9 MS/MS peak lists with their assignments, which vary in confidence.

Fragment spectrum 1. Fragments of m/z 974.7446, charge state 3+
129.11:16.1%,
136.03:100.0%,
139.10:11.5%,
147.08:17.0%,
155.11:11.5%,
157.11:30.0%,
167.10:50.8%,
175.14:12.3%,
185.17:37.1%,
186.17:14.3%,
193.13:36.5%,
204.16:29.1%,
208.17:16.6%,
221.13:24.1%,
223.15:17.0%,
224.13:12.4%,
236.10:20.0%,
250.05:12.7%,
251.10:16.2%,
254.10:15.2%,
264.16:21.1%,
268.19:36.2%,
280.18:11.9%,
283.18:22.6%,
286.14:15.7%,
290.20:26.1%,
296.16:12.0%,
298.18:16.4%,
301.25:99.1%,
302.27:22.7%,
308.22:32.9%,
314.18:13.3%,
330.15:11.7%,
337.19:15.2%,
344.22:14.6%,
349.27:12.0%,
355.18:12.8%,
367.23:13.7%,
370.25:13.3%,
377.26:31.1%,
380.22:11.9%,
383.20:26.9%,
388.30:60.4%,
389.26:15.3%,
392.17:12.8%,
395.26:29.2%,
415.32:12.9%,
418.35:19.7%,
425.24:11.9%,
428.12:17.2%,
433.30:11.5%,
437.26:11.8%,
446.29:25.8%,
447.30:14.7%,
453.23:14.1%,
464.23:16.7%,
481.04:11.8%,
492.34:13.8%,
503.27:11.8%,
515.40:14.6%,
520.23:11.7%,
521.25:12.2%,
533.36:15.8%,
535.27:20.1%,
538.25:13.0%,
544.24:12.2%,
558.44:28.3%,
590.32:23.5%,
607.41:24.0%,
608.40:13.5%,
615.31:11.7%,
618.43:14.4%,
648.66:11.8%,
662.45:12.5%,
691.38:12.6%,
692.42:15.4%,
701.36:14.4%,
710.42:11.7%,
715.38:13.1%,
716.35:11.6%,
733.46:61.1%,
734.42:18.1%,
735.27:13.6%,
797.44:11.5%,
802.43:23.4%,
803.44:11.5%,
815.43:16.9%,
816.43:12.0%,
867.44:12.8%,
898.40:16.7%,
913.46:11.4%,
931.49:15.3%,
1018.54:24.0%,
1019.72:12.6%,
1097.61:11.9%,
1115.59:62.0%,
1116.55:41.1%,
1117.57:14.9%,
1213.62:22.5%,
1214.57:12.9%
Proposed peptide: GYSYFTGSS(ph)PPLSPSTPSES(ph)PTFSPGK (30%); or GYSYFTGSSPPLSPST(ph)PSES(ph)PTFSPGK (25%); or GYSYFTGS(ph)SPPLSPSTPSES(ph)PTFSPGK (10%); or GYSYFT(ph)GSSPPLSPSTPSES(ph)PTFSPGK (10%)
The fragments leave the site open.
Labelled peaks for the leading candidate: Y immonium at 136.03, y1 at 147.08, a2 at 193.13, y2 at 204.16, b2 at 221.13, y5^2 at 268.19, a3 at 280.18, b3-H2O at 290.20, y3 at 301.25, b3 at 308.22, y4-H2O at 370.25, y4 at 388.30, y4 M+1 at 389.26, b4-H2O at 453.23, y5 at 535.27, a5 at 590.32, y6-H2O or b5 at 618.43, a6 at 691.38, y13^2 or b6-H2O at 701.36, y7 at 733.46, y7 M+1 at 734.42, y8-H3PO4 at 802.43, y8-H3PO4 M+1 at 803.44, y9-H3PO4 at 931.49, y10-H3PO4 at 1018.54, y10-H3PO4 M+1 at 1019.72, y11-H3PO4 at 1115.59, y10 at 1116.55, y10 M+1 at 1117.57, y11 at 1213.62, y11 M+1 at 1214.57

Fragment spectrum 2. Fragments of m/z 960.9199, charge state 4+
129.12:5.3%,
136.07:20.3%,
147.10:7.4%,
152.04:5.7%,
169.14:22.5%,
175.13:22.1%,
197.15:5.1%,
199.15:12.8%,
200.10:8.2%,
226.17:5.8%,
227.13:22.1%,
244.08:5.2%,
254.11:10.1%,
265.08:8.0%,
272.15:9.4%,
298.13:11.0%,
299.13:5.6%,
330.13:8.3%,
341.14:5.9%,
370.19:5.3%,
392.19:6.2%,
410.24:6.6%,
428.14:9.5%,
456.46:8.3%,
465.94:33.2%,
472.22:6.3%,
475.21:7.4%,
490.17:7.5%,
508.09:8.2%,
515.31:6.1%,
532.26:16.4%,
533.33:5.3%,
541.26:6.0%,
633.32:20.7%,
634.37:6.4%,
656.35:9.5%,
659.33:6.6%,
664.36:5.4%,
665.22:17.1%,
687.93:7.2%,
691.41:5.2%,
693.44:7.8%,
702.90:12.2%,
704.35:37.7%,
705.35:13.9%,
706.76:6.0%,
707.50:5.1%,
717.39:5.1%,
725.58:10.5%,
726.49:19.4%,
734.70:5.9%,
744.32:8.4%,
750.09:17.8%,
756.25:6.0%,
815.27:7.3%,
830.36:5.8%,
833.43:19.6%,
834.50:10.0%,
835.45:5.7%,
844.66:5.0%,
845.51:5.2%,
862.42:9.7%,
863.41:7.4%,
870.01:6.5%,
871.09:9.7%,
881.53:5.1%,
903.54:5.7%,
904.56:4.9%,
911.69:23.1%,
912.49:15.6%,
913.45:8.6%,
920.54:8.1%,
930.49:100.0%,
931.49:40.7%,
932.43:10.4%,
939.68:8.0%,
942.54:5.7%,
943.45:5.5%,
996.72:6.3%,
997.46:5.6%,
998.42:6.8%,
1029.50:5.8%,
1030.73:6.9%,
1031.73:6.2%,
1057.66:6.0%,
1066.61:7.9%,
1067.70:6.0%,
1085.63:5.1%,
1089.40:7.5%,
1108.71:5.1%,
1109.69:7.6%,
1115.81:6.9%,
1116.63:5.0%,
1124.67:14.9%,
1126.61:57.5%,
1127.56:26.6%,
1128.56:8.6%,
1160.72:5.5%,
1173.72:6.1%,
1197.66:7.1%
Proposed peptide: S(ph)PSSS(ph)PSSSAPEPQHSEHNLAAVAQAPVPEATGGAGDR (15%); or S(ph)PSSSPSSS(ph)APEPQHSEHNLAAVAQAPVPEATGGAGDR (10%); or S(ph)PSSSPSS(ph)SAPEPQHSEHNLAAVAQAPVPEATGGAGDR (10%); or SPSSS(ph)PSSS(ph)APEPQHSEHNLAAVAQAPVPEATGGAGDR (5%)
The fragments leave the site open.
Labelled peaks for the leading candidate: y1 at 175.13, b3-H3PO4 at 254.11, b2 at 265.08, y2-H2O at 272.15, y3-NH3 at 330.13, b4-H3PO4 at 341.14, y10^2 at 465.94, y5 at 475.21, b5-H3PO4 at 508.09, y6 at 532.26, y6 M+1 at 533.33, y7 at 633.32, y7 M+1 at 634.37, y8 at 704.35, y8 M+1 at 705.35, y9 at 833.43, y9 M+1 at 834.50, b17^2 at 920.54, y10 at 930.49, y10 M+1 at 931.49, y11 at 1029.50, b22-H3PO4^2 at 1124.67, y12 at 1126.61, y12 M+1 at 1127.56, y13 at 1197.66

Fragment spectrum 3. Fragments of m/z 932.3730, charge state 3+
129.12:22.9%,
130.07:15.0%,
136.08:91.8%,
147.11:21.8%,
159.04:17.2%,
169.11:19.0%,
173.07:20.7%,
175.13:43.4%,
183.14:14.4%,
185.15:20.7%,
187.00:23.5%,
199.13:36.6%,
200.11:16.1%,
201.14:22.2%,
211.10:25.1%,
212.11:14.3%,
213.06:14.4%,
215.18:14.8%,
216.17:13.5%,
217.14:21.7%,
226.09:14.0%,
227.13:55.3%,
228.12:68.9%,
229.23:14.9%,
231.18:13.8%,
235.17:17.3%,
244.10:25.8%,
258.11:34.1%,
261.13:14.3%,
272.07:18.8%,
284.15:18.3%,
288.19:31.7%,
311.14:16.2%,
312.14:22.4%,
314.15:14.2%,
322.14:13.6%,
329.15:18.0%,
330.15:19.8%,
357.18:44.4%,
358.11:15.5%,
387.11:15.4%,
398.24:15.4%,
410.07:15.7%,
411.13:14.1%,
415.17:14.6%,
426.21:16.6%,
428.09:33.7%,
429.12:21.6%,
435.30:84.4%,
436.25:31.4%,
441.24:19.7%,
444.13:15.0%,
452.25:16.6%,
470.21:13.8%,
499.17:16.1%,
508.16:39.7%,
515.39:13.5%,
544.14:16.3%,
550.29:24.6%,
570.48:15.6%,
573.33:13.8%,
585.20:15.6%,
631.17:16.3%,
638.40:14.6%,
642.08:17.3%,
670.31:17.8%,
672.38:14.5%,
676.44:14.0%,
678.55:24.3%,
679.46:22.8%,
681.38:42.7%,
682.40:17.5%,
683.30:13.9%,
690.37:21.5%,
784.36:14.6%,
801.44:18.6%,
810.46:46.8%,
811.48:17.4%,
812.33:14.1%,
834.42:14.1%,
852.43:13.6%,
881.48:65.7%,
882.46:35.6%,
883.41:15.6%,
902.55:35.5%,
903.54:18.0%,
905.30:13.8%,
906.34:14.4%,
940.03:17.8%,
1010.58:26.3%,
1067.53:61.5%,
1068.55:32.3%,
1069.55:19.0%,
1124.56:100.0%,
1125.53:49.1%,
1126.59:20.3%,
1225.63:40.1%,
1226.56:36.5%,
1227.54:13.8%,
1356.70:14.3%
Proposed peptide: VQEAQDS(ph)DSDTEGGATGGEAEMDFLR (45%); or VQEAQDSDS(ph)DTEGGATGGEAEMDFLR (25%); or VQEAQDSDSDT(ph)EGGATGGEAEMDFLR (25%)
The fragments leave the site open.
Protein match: NAD-dependent protein deacetylase sirtuin-2 (Sirt2, Q8VDQ8)
Protein positions: 17-42
Labelled peaks for the leading candidate: y1 at 175.13, b2-NH3 at 211.10, b2 at 228.12, y2 at 288.19, a3 at 329.15, b3 at 357.18, b3 M+1 at 358.11, y3 at 435.30, y3 M+1 at 436.25, y7^2 at 441.24, y4 at 550.29, y5 at 681.38, y5 M+1 at 682.40, y6 at 810.46, y6 M+1 at 811.48, y7 at 881.48, y7 M+1 at 882.46, y8 at 1010.58, y9 at 1067.53, y9 M+1 at 1068.55, y10 at 1124.56, y10 M+1 at 1125.53, y11 at 1225.63, y11 M+1 at 1226.56

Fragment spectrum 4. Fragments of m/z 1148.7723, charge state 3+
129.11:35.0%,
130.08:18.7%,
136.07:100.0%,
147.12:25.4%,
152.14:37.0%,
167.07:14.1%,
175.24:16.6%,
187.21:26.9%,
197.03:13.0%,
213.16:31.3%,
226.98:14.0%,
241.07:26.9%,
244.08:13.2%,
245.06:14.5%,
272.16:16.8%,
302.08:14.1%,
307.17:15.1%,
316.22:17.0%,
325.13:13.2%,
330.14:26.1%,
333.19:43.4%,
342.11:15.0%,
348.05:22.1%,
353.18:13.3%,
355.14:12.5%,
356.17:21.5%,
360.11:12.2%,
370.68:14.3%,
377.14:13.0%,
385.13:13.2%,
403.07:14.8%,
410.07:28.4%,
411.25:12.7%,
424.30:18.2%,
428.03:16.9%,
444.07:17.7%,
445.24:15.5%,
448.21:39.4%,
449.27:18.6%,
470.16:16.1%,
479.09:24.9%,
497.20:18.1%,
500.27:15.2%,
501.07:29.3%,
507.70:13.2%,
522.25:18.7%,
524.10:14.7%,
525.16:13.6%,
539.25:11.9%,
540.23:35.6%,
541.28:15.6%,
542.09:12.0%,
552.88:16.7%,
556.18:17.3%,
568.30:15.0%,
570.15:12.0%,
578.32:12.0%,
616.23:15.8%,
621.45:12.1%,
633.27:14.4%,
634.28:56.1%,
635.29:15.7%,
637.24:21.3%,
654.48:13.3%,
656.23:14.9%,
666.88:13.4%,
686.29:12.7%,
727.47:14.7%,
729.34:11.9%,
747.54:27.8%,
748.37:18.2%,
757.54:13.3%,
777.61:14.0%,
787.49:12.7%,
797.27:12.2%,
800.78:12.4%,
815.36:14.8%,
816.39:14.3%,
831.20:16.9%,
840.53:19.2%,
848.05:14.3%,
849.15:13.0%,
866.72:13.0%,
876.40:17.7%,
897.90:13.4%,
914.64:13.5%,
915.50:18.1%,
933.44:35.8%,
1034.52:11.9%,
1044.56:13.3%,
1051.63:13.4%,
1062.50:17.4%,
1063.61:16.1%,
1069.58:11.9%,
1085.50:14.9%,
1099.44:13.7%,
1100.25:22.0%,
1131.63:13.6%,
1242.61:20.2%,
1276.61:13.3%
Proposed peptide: no confident match

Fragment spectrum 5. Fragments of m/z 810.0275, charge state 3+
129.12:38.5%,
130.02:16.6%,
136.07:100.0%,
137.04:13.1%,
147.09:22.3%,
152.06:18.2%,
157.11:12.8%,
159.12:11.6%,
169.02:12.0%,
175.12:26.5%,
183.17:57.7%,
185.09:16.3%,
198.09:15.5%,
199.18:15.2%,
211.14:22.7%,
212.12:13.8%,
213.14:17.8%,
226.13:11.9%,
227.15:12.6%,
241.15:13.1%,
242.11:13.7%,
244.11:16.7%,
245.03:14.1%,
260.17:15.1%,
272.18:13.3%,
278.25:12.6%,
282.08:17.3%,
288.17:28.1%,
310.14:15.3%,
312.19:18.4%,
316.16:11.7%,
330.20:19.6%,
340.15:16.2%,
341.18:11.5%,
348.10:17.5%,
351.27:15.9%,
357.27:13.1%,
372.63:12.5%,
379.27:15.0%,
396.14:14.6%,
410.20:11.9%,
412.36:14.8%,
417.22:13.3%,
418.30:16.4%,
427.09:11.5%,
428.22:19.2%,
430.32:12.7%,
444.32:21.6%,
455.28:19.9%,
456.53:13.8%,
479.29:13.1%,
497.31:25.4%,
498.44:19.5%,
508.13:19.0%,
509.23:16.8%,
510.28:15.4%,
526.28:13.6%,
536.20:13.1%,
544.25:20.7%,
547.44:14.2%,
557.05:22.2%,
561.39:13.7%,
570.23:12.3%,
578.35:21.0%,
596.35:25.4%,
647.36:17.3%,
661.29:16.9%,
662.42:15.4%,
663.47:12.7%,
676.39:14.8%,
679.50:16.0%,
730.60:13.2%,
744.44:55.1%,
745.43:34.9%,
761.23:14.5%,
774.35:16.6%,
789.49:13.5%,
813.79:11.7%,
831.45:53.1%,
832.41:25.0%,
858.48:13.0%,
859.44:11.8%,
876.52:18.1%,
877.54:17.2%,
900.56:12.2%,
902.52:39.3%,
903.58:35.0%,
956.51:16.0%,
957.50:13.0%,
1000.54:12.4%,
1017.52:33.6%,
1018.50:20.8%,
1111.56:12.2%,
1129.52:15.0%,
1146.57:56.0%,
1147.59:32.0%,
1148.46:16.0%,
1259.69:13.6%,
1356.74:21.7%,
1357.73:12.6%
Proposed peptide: SKTPPS(ph)NLS(ph)PIEDASPTEELR (35%); or S(ph)KTPPSNLS(ph)PIEDASPTEELR (20%); or SKT(ph)PPSNLS(ph)PIEDASPTEELR (15%); or S(ph)KTPPS(ph)NLSPIEDASPTEELR (10%)
The fragments leave the site open.
Labelled peaks for the leading candidate: y1-H2O at 157.11, b3^2 at 159.12, y1 at 175.12, y2 at 288.17, y3 at 417.22, y5 at 647.36, b6-NH3 at 661.29, y6 at 744.44, b7-H2O at 774.35, y7 at 831.45, y7 M+1 at 832.41, y8 at 902.52, y9 at 1017.52, y9 M+1 at 1018.50, y10 at 1146.57, y10 M+1 at 1147.59, y11 at 1259.69, y12 at 1356.74, y12 M+1 at 1357.73

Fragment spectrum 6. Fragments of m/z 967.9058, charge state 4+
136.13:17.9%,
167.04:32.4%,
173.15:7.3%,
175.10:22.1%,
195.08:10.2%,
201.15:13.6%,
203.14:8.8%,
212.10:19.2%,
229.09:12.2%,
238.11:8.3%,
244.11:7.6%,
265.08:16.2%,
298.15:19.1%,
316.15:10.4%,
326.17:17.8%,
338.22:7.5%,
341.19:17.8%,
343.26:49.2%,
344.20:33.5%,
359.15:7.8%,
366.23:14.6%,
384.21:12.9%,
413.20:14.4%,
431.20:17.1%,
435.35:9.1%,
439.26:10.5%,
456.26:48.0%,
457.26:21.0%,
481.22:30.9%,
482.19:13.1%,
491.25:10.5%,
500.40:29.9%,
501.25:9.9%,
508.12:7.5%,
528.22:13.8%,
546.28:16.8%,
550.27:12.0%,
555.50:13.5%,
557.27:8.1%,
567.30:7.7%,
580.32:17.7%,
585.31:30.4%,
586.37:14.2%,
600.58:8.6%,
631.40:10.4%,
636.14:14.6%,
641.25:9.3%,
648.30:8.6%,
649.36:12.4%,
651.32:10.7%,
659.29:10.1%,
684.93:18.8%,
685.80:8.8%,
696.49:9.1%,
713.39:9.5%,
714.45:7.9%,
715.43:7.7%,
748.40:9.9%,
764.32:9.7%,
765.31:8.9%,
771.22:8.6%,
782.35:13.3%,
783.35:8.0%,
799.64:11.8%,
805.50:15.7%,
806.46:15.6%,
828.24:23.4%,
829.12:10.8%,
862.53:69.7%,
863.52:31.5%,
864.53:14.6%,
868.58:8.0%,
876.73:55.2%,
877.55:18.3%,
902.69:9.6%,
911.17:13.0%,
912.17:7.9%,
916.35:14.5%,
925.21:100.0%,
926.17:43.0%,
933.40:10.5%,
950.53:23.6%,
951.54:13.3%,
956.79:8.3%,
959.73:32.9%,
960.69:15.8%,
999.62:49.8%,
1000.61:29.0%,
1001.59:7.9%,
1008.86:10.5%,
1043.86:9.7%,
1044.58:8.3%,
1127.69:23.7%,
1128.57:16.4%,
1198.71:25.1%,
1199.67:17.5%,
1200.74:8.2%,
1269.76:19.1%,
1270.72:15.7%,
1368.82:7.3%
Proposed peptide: DSLDDLFPNEDEQS(ph)PAPS(ph)PGGGDVAAQHGGYEIPAR (99%)
PTMs: phosphorylation on S14 and phosphorylation on S18
Mass error: +0.1 ppm
Protein match: Kinesin light chain 2 (Klc2, O88448)
Protein positions: 161-196
Labelled peaks: Y immonium at 136.13, y1 or a2 at 175.10, b2 at 203.14, b3 at 316.15, y3 at 343.26, b4-H2O at 413.20, b4 at 431.20, y4 at 456.26, b5 at 546.28, y5-H2O at 567.30, y5 at 585.31, y5 M+1 at 586.37, a6 or b11^2 at 631.40, b6 at 659.29, y13^2 at 684.93, y6 at 748.40, y16^2 at 799.64, y7 at 805.50, y8 at 862.53, y8 M+1 at 863.52, y18^2 at 876.73, y19-H3PO4^2 at 911.17, y20-H3PO4^2 or y19^2 at 959.73, y9 at 999.62, y9 M+1 at 1000.61, y10 at 1127.69, y11 at 1198.71, y11 M+1 at 1199.67, y12 at 1269.76, y12 M+1 at 1270.72, y13 at 1368.82

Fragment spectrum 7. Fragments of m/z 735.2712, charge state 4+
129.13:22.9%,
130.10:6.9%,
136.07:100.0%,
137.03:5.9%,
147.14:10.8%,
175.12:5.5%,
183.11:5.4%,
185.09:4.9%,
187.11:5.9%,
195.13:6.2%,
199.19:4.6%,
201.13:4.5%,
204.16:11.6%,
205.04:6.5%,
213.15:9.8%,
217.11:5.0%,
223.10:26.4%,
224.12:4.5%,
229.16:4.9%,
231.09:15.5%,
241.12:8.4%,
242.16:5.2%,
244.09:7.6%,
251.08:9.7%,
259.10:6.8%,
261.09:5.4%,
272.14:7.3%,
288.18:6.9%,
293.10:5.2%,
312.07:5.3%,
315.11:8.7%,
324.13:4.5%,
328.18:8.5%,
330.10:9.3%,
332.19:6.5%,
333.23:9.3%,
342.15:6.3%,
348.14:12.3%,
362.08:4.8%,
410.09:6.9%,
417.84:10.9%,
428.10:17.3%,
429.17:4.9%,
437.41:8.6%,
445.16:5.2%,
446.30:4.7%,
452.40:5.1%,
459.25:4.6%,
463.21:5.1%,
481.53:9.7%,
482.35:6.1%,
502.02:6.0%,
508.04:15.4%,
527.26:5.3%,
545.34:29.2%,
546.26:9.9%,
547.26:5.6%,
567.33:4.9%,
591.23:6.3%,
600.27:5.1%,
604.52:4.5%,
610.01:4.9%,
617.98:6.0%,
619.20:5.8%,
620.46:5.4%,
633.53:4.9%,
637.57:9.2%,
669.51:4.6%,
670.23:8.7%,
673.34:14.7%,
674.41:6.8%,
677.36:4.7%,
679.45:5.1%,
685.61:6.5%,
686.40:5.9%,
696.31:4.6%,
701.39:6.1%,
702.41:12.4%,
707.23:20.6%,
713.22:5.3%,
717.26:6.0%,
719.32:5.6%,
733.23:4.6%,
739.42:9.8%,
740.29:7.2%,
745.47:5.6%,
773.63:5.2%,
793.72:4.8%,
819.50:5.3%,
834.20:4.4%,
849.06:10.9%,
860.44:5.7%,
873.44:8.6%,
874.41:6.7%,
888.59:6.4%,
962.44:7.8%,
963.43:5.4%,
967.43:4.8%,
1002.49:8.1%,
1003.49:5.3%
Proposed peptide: EES(ph)YESS(ph)GEHES(ph)LTMESLKPDEGK (35%); or EESYES(ph)S(ph)GEHES(ph)LTMESLKPDEGK (35%); or EES(ph)YES(ph)SGEHES(ph)LTMESLKPDEGK (10%); or EES(ph)YES(ph)S(ph)GEHESLTMESLKPDEGK (5%)
The fragments leave the site open.
Protein match: Microtubule-associated protein 2 (Map2, P20357)
Protein positions: 1134-1157
Labelled peaks for the leading candidate: y1-H2O at 129.13, Y immonium at 136.07, y1 at 147.14, y2 at 204.16, a2 at 231.09, b2-H2O at 241.12, b2 at 259.10, y3-H2O at 315.11, b3-H3PO4 at 328.18, y3 at 333.23, y8^2 at 437.41, y5-H2O at 527.26, y5 at 545.34, y5 M+1 at 546.26, y16^3 at 637.57, y6 at 673.34, b6-H3PO4 at 707.23, y8 at 873.44, y9 at 1002.49, y9 M+1 at 1003.49

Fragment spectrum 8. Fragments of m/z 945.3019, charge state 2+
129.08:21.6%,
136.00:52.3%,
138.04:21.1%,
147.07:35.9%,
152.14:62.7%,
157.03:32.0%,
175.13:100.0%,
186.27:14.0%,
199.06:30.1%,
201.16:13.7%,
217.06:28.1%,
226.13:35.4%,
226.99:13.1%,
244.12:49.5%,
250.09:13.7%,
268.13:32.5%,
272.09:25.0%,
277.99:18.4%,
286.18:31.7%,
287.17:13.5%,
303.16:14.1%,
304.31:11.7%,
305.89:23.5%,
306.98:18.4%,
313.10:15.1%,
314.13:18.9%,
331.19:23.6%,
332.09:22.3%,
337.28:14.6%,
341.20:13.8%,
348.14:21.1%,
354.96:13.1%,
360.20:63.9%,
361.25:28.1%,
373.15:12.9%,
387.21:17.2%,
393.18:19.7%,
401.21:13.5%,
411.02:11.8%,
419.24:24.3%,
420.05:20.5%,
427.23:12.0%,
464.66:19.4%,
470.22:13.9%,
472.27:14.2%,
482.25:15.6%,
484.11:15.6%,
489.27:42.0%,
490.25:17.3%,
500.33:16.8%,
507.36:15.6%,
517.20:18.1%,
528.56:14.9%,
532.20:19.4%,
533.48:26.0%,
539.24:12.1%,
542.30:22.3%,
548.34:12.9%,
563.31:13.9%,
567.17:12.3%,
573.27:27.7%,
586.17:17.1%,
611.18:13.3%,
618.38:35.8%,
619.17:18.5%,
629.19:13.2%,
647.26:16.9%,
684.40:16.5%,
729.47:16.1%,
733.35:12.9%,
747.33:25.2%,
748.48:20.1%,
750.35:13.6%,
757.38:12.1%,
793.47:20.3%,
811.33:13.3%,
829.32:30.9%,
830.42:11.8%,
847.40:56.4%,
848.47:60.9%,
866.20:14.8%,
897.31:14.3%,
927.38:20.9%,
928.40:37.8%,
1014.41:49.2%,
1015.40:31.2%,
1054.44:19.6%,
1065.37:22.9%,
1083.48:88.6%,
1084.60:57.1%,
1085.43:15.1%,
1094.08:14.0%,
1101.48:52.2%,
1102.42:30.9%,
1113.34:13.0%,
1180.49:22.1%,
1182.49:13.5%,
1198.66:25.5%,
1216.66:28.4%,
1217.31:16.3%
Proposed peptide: SS(ph)SSEDSSS(ph)EEEEGQR (25%); or S(ph)SSSEDSSS(ph)EEEEGQR (15%); or SS(ph)SSEDS(ph)SSEEEEGQR (15%); or SS(ph)SSEDSS(ph)SEEEEGQR (10%)
The fragments leave the site open.
Labelled peaks for the leading candidate: b2-H3PO4 at 157.03, y1 at 175.13, b3-H3PO4 at 244.12, y2-NH3 at 286.18, y2 at 303.16, a3 at 314.13, b4-H3PO4 at 331.19, y3 at 360.20, a4 at 401.21, y4-NH3 at 472.27, y4 at 489.27, y4 M+1 at 490.25, y5 at 618.38, y6 at 747.33, b8-H2O at 829.32, b8-H2O M+1 at 830.42, b8 at 847.40, b9 at 1014.41, b9 M+1 at 1015.40

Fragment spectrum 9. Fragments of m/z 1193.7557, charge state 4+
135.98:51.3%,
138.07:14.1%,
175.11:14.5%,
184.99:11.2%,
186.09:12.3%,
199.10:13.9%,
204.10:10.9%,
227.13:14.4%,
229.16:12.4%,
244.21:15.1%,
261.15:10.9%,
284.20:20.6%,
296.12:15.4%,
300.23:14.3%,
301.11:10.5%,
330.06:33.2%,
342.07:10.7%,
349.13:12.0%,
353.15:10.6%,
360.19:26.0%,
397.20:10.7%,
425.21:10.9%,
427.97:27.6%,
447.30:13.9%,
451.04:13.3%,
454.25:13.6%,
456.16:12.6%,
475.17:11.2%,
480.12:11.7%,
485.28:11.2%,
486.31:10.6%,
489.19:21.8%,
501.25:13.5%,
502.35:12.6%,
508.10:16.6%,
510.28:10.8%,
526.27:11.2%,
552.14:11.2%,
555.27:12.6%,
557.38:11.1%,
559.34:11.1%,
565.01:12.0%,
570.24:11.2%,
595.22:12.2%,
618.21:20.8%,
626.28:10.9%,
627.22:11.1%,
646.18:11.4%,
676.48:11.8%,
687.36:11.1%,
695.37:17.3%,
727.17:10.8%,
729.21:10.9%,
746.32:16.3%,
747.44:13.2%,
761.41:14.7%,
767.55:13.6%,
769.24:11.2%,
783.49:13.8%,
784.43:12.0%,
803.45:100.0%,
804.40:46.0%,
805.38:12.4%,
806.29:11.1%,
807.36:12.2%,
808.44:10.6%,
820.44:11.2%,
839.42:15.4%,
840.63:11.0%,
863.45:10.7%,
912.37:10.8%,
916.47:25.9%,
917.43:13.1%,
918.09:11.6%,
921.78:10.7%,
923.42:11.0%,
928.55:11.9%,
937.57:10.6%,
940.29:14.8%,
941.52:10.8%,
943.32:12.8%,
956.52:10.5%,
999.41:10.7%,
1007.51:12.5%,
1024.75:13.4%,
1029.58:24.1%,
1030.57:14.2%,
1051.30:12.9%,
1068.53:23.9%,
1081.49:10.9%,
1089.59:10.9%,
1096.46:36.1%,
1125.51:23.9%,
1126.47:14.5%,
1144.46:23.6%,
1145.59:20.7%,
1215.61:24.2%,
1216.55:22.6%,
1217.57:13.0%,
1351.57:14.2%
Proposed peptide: unidentified

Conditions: This one is from Mus musculus. Acquired on Orbitrap Fusion Lumos. Expect fragment mass errors of up to 0.5 m/z.